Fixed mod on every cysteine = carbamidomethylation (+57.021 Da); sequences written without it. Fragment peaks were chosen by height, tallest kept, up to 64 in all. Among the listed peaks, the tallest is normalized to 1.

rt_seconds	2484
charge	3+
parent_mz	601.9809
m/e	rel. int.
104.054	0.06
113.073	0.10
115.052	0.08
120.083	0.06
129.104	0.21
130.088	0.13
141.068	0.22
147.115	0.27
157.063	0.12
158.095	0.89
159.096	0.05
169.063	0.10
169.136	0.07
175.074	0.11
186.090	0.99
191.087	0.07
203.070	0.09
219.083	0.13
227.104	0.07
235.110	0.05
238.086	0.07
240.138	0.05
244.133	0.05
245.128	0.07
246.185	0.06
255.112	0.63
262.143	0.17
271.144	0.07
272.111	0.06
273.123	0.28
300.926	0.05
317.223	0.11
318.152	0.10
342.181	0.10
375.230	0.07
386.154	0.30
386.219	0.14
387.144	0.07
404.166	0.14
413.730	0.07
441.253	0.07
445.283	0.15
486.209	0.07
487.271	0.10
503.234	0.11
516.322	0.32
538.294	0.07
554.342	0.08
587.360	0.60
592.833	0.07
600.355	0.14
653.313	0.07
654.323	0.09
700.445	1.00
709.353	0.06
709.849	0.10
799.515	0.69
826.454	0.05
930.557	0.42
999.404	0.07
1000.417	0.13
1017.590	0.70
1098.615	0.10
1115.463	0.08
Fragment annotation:
158.095 → y_1-NH3
600.355 → y_6
386.219 → y_4
487.271 → y_5
413.730 → y_8^2+
104.054 → imm. M
120.083 → imm. F
159.096 → y_1-NH3 isotope
826.454 → y_8
240.138 → b_2-H2O
Call: EKVGVM[Oxidation]FGNPEITPGGR
Confidence: 0.90
Molecular formula: C78H126N22O25S | Theoretical neutral mass: 1802.8985 Da | Bond coverage: 4 of 16 | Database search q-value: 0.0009 | Order taken from the database: E1-N9, P10-E11, P14-R17
Apparently also in the isolation window: NASMVLAAQAVK (2+), giving y_1 147.115, b_2 186.090, y_2 246.185, b_3 273.123, y_3 317.223, b_4 404.166, y_4 445.283, b_5 503.234, y_5 516.322, y_6 587.360, y_7 700.445, y_8 799.515, y_9 930.557, y_10 1017.590

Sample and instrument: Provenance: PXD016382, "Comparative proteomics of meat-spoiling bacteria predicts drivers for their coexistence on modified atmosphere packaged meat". Sample conditions: material: bacterial cells; medium: meat simulation medium; time: exponential growth phase. Digestion protease: trypsin. Instrument and fragmentation method: Q Exactive HF-X, HCD.